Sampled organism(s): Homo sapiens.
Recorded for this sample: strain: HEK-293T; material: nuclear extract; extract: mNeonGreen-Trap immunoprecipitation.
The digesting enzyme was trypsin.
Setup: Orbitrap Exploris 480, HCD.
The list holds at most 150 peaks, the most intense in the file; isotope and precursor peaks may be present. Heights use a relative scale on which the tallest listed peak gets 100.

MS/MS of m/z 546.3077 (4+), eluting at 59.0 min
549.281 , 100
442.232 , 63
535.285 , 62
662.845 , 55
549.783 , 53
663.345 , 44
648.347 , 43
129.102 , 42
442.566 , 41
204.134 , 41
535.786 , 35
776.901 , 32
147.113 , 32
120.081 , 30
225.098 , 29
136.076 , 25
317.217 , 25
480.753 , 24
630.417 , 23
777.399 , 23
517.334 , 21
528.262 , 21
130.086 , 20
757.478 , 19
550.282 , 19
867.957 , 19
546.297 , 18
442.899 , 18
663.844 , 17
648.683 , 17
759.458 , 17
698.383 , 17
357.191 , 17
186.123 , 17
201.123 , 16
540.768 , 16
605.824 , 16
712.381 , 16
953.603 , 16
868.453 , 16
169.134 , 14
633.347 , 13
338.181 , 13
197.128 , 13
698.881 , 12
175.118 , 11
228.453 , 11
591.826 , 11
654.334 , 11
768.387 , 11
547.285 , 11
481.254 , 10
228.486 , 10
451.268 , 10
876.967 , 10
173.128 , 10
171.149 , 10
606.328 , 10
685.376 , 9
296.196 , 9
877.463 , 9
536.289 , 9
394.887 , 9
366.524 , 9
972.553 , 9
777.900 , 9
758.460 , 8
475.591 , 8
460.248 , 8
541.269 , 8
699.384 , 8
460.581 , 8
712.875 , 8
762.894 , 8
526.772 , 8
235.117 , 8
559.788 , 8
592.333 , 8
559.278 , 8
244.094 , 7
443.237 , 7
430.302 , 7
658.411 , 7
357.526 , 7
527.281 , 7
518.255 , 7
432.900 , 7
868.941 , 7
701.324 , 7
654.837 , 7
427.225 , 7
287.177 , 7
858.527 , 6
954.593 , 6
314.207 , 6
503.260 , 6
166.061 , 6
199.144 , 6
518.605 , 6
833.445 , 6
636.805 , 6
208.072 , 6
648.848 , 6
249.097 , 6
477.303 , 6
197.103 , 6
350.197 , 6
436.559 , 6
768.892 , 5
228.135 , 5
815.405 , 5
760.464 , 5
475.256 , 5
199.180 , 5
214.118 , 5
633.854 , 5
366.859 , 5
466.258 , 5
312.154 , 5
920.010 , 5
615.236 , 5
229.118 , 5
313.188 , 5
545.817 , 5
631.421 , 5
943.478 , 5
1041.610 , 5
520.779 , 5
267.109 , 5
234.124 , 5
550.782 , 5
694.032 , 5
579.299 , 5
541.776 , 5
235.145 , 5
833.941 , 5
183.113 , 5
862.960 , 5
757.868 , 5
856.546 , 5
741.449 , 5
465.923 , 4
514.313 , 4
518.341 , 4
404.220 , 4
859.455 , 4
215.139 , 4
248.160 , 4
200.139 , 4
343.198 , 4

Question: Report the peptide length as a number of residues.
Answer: Residue count: 19.

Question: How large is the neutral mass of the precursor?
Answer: 2181.202 Da, which is the difference m/z − 1.00728 multiplied by 4.

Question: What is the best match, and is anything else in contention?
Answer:
1. GTLRRDFNHINVELSLLGK (prob. 99%)

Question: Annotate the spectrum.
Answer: b9^2 (549.281) | b11^3 (442.232) | b11^2 (662.845) | b9^2+i (549.783) | b11^2+i (663.345) | y1-18 (129.102) | b11^3+i (442.566) | y2 (204.134) | b13^2 (776.901) | y1 (147.113) | imm F (120.081) | y3 (317.217) | b8^2 (480.753) | y6 (630.417) | b13^2+i (777.399) | y5 (517.334) | y1-17 (130.086) | b9^2+2i (550.282) | b15-18^2 (867.957) | b11^3+2i (442.899) | b11^2+2i (663.844) | y7 (759.458) | y2-18 (186.123) | int. LS (201.123) | b9-17^2 (540.768) | b10^2 (605.824) | b12^2 (712.381) | b15-18^2+i (868.453) | int. TL-18 (197.128) | b11-17^2 (654.334) | b13-17^2 (768.387) | b8^2+i (481.254) | int. LS-28 (173.128) | b10^2+i (606.328) | int. LSL-18 (296.196) | b9^3 (366.524) | b13^2+2i (777.900) | b12^3+i (475.591) | b9-17^2+i (541.269) | b11^3+3i (443.237) | y4 (430.302) | b11-17^2+i (654.837) | y8 (858.527) | int. LSL (314.207) | b14^2 (833.445) | b6^2 (350.197) | b13-17^2+i (768.892) | int. IN (228.135) | y7+i (760.464) | b12^3 (475.256) | int. NV (214.118) | b9^3+i (366.859) | int. VE (229.118) | y6+i (631.421) | b8-17 (943.478) | b9^2+3i (550.782) | b9-17^2+2i (541.776) | b14^2+i (833.941) | int. LS-18 (183.113) | y7-18 (741.449) | y5+i (518.341) | b10^3 (404.220) | int. TL (215.139) | int. IN-28 (200.139)
Likely interfering peptide: SHILPHPVVVADLLK, 3+, precursor 546.66. Ions: b2 (225.098) | b3 (338.181) | b4 (451.268) | y6 (658.411) | b6 (685.376) | y7 (757.478) | y8 (856.546) | y9 (953.603)